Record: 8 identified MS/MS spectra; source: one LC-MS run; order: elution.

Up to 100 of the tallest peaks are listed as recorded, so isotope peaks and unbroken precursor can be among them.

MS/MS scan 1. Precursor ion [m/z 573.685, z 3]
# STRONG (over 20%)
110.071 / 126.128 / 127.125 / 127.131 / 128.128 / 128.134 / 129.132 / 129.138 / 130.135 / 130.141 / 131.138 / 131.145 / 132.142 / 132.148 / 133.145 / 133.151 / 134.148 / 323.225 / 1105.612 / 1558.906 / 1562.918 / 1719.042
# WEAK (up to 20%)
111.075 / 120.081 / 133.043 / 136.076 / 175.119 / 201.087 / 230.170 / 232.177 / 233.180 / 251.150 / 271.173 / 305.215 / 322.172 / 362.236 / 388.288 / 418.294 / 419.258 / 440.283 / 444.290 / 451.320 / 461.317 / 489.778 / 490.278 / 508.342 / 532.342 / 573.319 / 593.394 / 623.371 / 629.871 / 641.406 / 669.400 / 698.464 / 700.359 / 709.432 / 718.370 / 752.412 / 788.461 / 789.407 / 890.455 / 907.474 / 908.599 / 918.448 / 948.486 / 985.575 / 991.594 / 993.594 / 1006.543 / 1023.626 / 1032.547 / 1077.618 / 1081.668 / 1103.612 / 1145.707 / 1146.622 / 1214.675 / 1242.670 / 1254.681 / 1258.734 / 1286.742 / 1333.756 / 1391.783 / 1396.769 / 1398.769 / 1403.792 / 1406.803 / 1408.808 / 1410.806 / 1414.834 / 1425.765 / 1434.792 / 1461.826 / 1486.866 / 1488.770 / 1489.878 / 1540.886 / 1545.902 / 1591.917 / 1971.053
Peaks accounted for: 451.320 [y1 +K[+304.2071]], 508.342 [y2 +G], 993.594 [y7], 1258.734 [y10 +PPA], 629.871 [y10²⁺], 461.317 [b1 +[+304.2071]-R], 1023.626 [b7], 271.173 [b2-NH3²⁺], 709.432 [b4-NH3], 1719.042 [precursor], 305.215 [tag ion], 126.128 [tag reporter], 127.125 [tag reporter], 127.131 [tag reporter], 128.128 [tag reporter], 128.134 [tag reporter], 129.132 [tag reporter], 129.138 [tag reporter], 130.135 [tag reporter], 130.141 [tag reporter], 131.138 [tag reporter], 131.145 [tag reporter], 132.142 [tag reporter], 132.148 [tag reporter], 133.145 [tag reporter], 133.151 [tag reporter], 134.148 [tag reporter]
Candidates:
1) [+304.2071]-RPPAPLSSTGK[+304.2071] - 90%

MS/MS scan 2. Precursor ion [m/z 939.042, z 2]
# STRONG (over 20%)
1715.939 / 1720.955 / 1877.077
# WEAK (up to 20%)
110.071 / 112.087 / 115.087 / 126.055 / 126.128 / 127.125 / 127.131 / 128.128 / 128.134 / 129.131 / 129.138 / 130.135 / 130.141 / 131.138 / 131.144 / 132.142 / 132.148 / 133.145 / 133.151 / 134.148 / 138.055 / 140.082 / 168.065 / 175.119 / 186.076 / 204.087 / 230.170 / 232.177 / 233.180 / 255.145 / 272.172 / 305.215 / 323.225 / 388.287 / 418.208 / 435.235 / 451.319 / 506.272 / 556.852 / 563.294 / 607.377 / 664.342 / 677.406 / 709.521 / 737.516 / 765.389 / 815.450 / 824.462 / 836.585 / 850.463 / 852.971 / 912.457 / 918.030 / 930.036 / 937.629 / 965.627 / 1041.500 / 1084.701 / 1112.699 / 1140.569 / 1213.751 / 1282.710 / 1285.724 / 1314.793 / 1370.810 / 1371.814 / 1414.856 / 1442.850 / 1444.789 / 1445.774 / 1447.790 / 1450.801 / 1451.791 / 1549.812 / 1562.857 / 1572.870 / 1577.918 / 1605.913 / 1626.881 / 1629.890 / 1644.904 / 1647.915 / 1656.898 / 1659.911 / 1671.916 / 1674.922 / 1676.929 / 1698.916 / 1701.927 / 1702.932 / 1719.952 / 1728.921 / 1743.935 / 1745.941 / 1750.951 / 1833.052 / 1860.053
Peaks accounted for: 175.119 [y1 +R], 272.172 [y2 +P], 435.235 [y3 +Y], 506.272 [y4 +A], 563.294 [y5 +G], 664.342 [y6 +T], 765.389 [y7 +T], 912.457 [y8 +F], 1041.500 [y9 +E], 1140.569 [y10 +V], 737.516 [b1 +[+304.2071]-K[+304.2071]], 836.585 [b2 +V], 965.627 [b3 +E], 1112.699 [b4 +F], 1213.751 [b5 +T], 607.377 [b5²⁺], 1314.793 [b6 +T], 1442.850 [b8 +GA], 1605.913 [b9 +Y], 255.145 [y2-NH3], 418.208 [y3-NH3], 677.406 [b7-H2O²⁺], 709.521 [a1], 1084.701 [a4], 1414.856 [a8], 1577.918 [a9], 930.036 [precursor-H2O²⁺], 1877.077 [precursor], 112.087 [R-NH3 immonium], 305.215 [tag ion], 126.128 [tag reporter], 127.125 [tag reporter], 127.131 [tag reporter], 128.128 [tag reporter], 128.134 [tag reporter], 129.131 [tag reporter], 129.138 [tag reporter], 130.135 [tag reporter], 130.141 [tag reporter], 131.138 [tag reporter], 131.144 [tag reporter], 132.142 [tag reporter], 132.148 [tag reporter], 133.145 [tag reporter], 133.151 [tag reporter], 134.148 [tag reporter]
Candidates:
1) [+304.2071]-K[+304.2071]VEFTTGAYPR - 90%

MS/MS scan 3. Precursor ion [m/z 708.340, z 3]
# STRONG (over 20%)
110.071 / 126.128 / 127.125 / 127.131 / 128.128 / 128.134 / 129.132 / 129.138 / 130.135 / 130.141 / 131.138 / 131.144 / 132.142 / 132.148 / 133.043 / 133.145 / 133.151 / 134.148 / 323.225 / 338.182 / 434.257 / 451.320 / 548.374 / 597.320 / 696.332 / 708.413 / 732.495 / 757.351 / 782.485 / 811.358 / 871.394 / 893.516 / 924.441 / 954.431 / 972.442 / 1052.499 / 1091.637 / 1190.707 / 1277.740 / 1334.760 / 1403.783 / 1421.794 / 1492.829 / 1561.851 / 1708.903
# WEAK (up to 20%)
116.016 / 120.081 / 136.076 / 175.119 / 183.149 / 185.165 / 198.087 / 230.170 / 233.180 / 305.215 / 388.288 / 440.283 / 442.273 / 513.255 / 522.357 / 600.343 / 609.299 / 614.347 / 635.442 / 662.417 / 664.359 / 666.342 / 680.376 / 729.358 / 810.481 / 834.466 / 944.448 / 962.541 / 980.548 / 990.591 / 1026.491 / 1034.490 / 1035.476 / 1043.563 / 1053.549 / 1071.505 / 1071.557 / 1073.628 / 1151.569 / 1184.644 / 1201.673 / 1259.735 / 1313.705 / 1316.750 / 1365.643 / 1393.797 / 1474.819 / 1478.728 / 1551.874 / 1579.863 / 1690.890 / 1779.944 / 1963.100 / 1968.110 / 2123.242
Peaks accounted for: 175.119 [y1 +R], 338.182 [y2 +Y], 609.299 [y5 +GVD], 696.332 [y6 +S], 811.358 [y7 +D], 924.441 [y8 +L], 1052.499 [y9 +Q], 1151.569 [y10 +V], 434.257 [b1 +[+304.2071]-E], 597.320 [b2 +Y], 757.351 [b3 +C[+57.0215]], 871.394 [b4 +N], 972.442 [b5 +T], 1071.505 [b6 +V], 1034.490 [y9-H2O], 1035.476 [y9-NH3], 954.431 [b5-H2O], 729.358 [a3], 944.448 [a5], 133.043 [C(cam) immonium], 136.076 [Y immonium], 305.215 [tag ion], 126.128 [tag reporter], 127.125 [tag reporter], 127.131 [tag reporter], 128.128 [tag reporter], 128.134 [tag reporter], 129.132 [tag reporter], 129.138 [tag reporter], 130.135 [tag reporter], 130.141 [tag reporter], 131.138 [tag reporter], 131.144 [tag reporter], 132.142 [tag reporter], 132.148 [tag reporter], 133.145 [tag reporter], 133.151 [tag reporter], 134.148 [tag reporter]
Candidates:
1) [+304.2071]-EYC[+57.0215]NTVQLDSGVDYR - 99%
Likely co-fragmented peptide: [+304.2071]-HTGPITC[+57.0215]LQFNPK[+304.2071] (3+, m/z 707.73): 451.320 [y1], 548.374 [y2], 600.343 [b3], 662.417 [y3], 810.481 [b5], 1071.557 [b7], 1184.644 [b8]

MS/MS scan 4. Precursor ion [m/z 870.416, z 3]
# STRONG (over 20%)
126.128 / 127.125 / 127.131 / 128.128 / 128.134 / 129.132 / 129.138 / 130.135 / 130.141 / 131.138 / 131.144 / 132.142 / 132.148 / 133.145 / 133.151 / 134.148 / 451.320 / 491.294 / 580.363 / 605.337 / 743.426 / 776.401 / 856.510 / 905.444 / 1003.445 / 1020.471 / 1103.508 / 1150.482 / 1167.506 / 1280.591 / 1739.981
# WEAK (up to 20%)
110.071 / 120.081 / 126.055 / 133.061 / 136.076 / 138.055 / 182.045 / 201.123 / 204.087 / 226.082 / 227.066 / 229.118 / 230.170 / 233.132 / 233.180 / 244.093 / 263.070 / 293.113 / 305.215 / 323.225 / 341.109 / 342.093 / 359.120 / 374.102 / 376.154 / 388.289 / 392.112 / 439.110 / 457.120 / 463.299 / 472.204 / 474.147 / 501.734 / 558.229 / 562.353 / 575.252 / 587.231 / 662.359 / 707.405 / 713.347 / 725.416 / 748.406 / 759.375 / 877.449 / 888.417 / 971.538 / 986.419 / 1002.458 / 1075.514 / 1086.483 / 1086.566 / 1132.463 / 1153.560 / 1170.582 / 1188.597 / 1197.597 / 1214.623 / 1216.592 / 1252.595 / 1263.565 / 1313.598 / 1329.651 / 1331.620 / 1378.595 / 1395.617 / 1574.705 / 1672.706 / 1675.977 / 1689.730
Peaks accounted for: 451.320 [y1 +K[+304.2071]], 580.363 [y2 +E], 743.426 [y3 +Y], 856.510 [y4 +L], 971.538 [y5 +D], 1086.566 [y6 +D], 1214.623 [y7 +Q], 1329.651 [y8 +D], 491.294 [b1 +[+304.2071]-W], 605.337 [b2 +N], 662.359 [b3 +G], 776.401 [b4 +N], 905.444 [b5 +E], 1020.471 [b6 +D], 1167.506 [b7 +M[+15.9949]], 1280.591 [b8 +I], 1395.617 [b9 +D], 562.353 [y2-H2O], 725.416 [y3-H2O], 1197.597 [y7-NH3], 759.375 [b4-NH3], 888.417 [b5-NH3], 1002.458 [b6-H2O], 1003.445 [b6-NH3], 1103.508 [b7-CH4SO], 1150.482 [b7-NH3], 1216.592 [b8-CH4SO], 1263.565 [b8-NH3], 1331.620 [b9-CH4SO], 1378.595 [b9-NH3], 1574.705 [b11-CH4SO], 1689.730 [b12-CH4SO], 463.299 [a1], 748.406 [a4], 877.449 [a5], 1252.595 [a8], 201.123 [ID-CO internal], 226.082 [NE-H2O internal], 229.118 [ID internal], 244.093 [NE internal], 263.070 [DM[+15.9949] internal], 293.113 [YE internal], 341.109 [NED-H2O internal], 359.120 [NED internal], 374.102 [EDM[+15.9949]-H2O internal], 376.154 [DM[+15.9949]I internal], 392.112 [EDM[+15.9949] internal], 472.204 [IDQD internal], 474.147 [DQDD internal], 136.076 [Y immonium], 305.215 [tag ion], 126.128 [tag reporter], 127.125 [tag reporter], 127.131 [tag reporter], 128.128 [tag reporter], 128.134 [tag reporter], 129.132 [tag reporter], 129.138 [tag reporter], 130.135 [tag reporter], 130.141 [tag reporter], 131.138 [tag reporter], 131.144 [tag reporter], 132.142 [tag reporter], 132.148 [tag reporter], 133.145 [tag reporter], 133.151 [tag reporter], 134.148 [tag reporter]
Candidates:
1) [+304.2071]-WNGNEDM[+15.9949]IDQDDLYEK[+304.2071] - 99%

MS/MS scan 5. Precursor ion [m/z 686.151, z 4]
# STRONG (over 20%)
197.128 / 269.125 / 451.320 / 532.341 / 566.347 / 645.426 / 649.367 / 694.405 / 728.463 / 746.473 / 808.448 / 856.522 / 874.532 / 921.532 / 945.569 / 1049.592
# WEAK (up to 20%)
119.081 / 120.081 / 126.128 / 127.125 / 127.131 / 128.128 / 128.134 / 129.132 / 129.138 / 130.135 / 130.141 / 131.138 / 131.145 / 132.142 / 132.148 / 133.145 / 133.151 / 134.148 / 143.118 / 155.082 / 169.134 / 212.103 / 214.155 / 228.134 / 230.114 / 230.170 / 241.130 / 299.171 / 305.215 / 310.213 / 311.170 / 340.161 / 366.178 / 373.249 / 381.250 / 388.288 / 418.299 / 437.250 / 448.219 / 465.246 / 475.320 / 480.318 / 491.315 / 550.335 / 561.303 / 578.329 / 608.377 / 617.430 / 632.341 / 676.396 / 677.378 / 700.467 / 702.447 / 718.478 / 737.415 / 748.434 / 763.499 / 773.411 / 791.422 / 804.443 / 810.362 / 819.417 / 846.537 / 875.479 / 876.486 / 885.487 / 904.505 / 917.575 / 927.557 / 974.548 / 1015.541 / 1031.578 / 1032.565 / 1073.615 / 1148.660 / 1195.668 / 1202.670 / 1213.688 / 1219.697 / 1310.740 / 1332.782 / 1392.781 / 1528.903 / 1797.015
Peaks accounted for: 451.320 [y1 +K[+304.2071]], 566.347 [y2 +D], 694.405 [y3 +Q], 808.448 [y4 +N], 921.532 [y5 +I], 1049.592 [y6 +Q], 1148.660 [y7 +V], 1219.697 [y8 +A], 1332.782 [y9 +L], 1528.903 [y11 +PV], 1797.015 [y14 +PGN], 418.299 [b1 +[+304.2071]-L], 475.320 [b2 +G], 532.341 [b3 +G], 645.426 [b4 +L], 746.473 [b5 +T], 874.532 [b6 +Q], 945.569 [b7 +A], 1213.688 [b10 +PGN], 1310.740 [b11 +P], 676.396 [y3-H2O], 677.378 [y3-NH3], 791.422 [y4-NH3], 904.505 [y5-NH3], 1031.578 [y6-H2O], 1032.565 [y6-NH3], 1202.670 [y8-NH3], 728.463 [b5-H2O], 856.522 [b6-H2O], 927.557 [b7-H2O], 1195.668 [b10-H2O], 1392.781 [b12-NH3], 617.430 [a4], 718.478 [a5], 846.537 [a6], 917.575 [a7], 155.082 [PG internal], 169.134 [PV-CO internal], 197.128 [PV internal], 212.103 [NP internal], 228.134 [VQ internal], 230.114 [TQ internal], 269.125 [PGN internal], 299.171 [AVQ internal], 310.213 [PVL internal], 311.170 [NPV internal], 340.161 [APGN internal], 366.178 [PGNP internal], 381.250 [PVLA internal], 465.246 [PGNPV internal], 480.318 [PVLAV internal], 578.329 [PGNPVL internal], 608.377 [PVLAVQ internal], 305.215 [tag ion], 126.128 [tag reporter], 127.125 [tag reporter], 127.131 [tag reporter], 128.128 [tag reporter], 128.134 [tag reporter], 129.132 [tag reporter], 129.138 [tag reporter], 130.135 [tag reporter], 130.141 [tag reporter], 131.138 [tag reporter], 131.145 [tag reporter], 132.142 [tag reporter], 132.148 [tag reporter], 133.145 [tag reporter], 133.151 [tag reporter], 134.148 [tag reporter]
Candidates:
1) [+304.2071]-LGGLTQAPGNPVLAVQINQDK[+304.2071] - 99%

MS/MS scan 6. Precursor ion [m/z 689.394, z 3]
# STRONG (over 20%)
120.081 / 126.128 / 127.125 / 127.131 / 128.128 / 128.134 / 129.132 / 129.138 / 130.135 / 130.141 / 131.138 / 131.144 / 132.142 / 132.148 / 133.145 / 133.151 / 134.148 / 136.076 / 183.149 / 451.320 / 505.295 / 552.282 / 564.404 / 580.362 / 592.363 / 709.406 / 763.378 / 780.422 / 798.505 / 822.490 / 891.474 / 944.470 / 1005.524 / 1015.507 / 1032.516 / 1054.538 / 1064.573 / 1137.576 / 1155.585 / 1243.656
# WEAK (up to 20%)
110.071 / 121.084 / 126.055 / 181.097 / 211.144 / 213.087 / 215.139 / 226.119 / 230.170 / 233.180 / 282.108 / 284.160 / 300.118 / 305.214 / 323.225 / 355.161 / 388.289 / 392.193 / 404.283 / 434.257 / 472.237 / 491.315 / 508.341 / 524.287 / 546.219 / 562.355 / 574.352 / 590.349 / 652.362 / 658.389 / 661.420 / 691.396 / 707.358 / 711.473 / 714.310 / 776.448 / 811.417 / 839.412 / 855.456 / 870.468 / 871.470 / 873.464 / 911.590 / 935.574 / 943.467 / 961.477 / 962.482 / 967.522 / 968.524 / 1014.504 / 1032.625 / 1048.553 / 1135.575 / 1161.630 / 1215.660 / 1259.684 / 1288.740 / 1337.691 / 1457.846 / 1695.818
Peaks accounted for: 451.320 [y1 +K[+304.2071]], 564.404 [y2 +L], 711.473 [y3 +F], 798.505 [y4 +S], 911.590 [y5 +L], 404.283 [b1 +[+304.2071]-V], 491.315 [b2 +S], 592.363 [b3 +T], 776.448 [b5 +PS], 891.474 [b6 +D], 1054.538 [b7 +Y], 1155.585 [b8 +T], 574.352 [b3-H2O], 873.464 [b6-H2O], 1137.576 [b8-H2O], 1337.691 [b10-H2O], 282.108 [PSD-H2O internal], 300.118 [PSD internal], 120.081 [F immonium], 136.076 [Y immonium], 305.214 [tag ion], 126.128 [tag reporter], 127.125 [tag reporter], 127.131 [tag reporter], 128.128 [tag reporter], 128.134 [tag reporter], 129.132 [tag reporter], 129.138 [tag reporter], 130.135 [tag reporter], 130.141 [tag reporter], 131.138 [tag reporter], 131.144 [tag reporter], 132.142 [tag reporter], 132.148 [tag reporter], 133.145 [tag reporter], 133.151 [tag reporter], 134.148 [tag reporter], 121.084 [F immonium M+1]
Candidates:
1) [+304.2071]-VSTPSDYTLSFLK[+304.2071] - 99%

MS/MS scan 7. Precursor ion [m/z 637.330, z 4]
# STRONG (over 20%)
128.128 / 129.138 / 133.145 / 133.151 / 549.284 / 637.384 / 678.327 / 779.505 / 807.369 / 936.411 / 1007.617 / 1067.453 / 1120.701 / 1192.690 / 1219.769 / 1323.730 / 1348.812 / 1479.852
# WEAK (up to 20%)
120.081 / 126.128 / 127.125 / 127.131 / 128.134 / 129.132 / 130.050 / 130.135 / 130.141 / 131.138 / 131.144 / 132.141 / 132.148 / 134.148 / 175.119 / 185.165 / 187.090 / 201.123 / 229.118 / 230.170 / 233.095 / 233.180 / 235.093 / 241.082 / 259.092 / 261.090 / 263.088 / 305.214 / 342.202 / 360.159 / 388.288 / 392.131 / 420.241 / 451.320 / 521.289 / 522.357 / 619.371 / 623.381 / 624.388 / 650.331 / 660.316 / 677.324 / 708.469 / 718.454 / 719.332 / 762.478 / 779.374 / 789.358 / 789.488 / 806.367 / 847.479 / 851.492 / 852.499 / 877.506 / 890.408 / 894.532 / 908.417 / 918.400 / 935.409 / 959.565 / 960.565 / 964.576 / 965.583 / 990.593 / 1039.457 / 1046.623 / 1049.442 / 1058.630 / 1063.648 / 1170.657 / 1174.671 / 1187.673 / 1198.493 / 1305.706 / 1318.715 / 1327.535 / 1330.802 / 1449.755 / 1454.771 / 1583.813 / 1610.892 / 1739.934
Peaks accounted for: 175.119 [y1 +R], 708.469 [y3 +TK[+304.2071]], 779.505 [y4 +A], 894.532 [y5 +D], 1007.617 [y6 +L], 1120.701 [y7 +L], 1219.769 [y8 +V], 1348.812 [y9 +E], 1479.852 [y10 +M], 1610.892 [y11 +M], 1739.934 [y12 +E], 420.241 [b1 +[+304.2071]-D], 549.284 [b2 +E], 678.327 [b3 +E], 807.369 [b4 +E], 936.411 [b5 +E], 1067.453 [b6 +M], 1198.493 [b7 +M], 1327.535 [b8 +E], 762.478 [y4-NH3], 877.506 [y5-NH3], 990.593 [y6-NH3], 1330.802 [y9-H2O], 660.316 [b3-H2O], 789.358 [b4-H2O], 918.400 [b5-H2O], 1049.442 [b6-H2O], 521.289 [a2], 650.331 [a3], 779.374 [a4], 908.417 [a5], 1039.457 [a6], 201.123 [EV-CO internal], 229.118 [EV internal], 233.095 [EM-CO internal], 235.093 [MM-CO internal], 241.082 [EE-H2O internal], 259.092 [EE internal], 261.090 [EM internal], 263.088 [MM internal], 342.202 [EVL internal], 360.159 [MEV internal], 392.131 [EMM internal], 305.214 [tag ion], 126.128 [tag reporter], 127.125 [tag reporter], 127.131 [tag reporter], 128.128 [tag reporter], 128.134 [tag reporter], 129.132 [tag reporter], 129.138 [tag reporter], 130.135 [tag reporter], 130.141 [tag reporter], 131.138 [tag reporter], 131.144 [tag reporter], 132.141 [tag reporter], 132.148 [tag reporter], 133.145 [tag reporter], 133.151 [tag reporter], 134.148 [tag reporter]
Candidates:
1) [+304.2071]-DEEEEMMEVLLDATK[+304.2071]R - 99%

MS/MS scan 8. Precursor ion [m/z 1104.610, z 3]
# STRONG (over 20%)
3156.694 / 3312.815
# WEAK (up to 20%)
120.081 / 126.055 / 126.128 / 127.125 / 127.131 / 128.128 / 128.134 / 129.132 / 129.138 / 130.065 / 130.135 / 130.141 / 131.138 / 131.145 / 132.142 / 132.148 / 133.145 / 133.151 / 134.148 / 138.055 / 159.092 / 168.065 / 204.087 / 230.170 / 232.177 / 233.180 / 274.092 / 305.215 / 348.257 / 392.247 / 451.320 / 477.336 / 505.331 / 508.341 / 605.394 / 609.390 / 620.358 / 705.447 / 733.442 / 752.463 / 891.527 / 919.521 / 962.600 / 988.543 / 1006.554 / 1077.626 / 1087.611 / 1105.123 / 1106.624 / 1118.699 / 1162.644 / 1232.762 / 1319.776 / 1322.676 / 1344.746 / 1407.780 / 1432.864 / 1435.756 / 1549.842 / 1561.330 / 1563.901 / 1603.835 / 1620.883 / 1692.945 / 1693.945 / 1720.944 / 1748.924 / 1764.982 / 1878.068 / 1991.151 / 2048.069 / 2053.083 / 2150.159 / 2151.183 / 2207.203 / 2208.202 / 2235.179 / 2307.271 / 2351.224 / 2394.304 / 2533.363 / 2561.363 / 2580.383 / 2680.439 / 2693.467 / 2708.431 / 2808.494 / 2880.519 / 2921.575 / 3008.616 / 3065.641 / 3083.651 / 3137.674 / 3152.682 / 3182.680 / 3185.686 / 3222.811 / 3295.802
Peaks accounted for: 451.320 [y1 +K[+304.2071]], 508.341 [y2 +G], 605.394 [y3 +P], 752.463 [y4 +F], 962.600 [y6 +PI], 1118.699 [y7 +R], 1319.776 [y9 +SN], 1432.864 [y10 +L], 1563.901 [y11 +M], 1692.945 [y12 +E], 2207.203 [y17], 392.247 [b1 +[+304.2071]-S], 505.331 [b2 +I], 620.358 [b3 +D], 733.442 [b4 +I], 919.521 [b5 +W], 1006.554 [b6 +S], 1162.644 [b8 +VG], 1322.676 [b9 +C[+57.0215]], 1435.756 [b10 +I], 1748.924 [b13 +LAE], 2561.363 [y20-H2O], 988.543 [b6-H2O], 1087.611 [b7-H2O], 477.336 [a2], 705.447 [a4], 891.527 [a5], 120.081 [F immonium], 159.092 [W immonium], 305.215 [tag ion], 126.128 [tag reporter], 127.125 [tag reporter], 127.131 [tag reporter], 128.128 [tag reporter], 128.134 [tag reporter], 129.132 [tag reporter], 129.138 [tag reporter], 130.135 [tag reporter], 130.141 [tag reporter], 131.138 [tag reporter], 131.145 [tag reporter], 132.142 [tag reporter], 132.148 [tag reporter], 133.145 [tag reporter], 133.151 [tag reporter], 134.148 [tag reporter], 1693.945 [y12 M+1], 2208.202 [y17 M+1]
Candidates:
1) [+304.2071]-SIDIWSVGC[+57.0215]ILAEMLSNRPIFPGK[+304.2071] - 99%

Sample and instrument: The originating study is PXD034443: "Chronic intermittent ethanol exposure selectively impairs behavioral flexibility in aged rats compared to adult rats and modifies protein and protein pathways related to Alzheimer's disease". Sampled organism(s): Rattus norvegicus. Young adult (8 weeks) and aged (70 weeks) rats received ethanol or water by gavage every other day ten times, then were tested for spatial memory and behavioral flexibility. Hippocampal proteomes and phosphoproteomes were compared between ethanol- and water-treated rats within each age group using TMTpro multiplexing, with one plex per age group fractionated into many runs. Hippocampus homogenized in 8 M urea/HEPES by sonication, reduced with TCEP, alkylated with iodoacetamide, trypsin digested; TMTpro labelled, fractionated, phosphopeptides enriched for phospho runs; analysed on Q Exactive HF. Experimental condition: material: hippocampus; time: young adult (8 weeks old at start); tmt mix: ethanol gavage and water gavage rats; fraction: 13. The protease used was trypsin. Spectra were acquired on Q Exactive HF.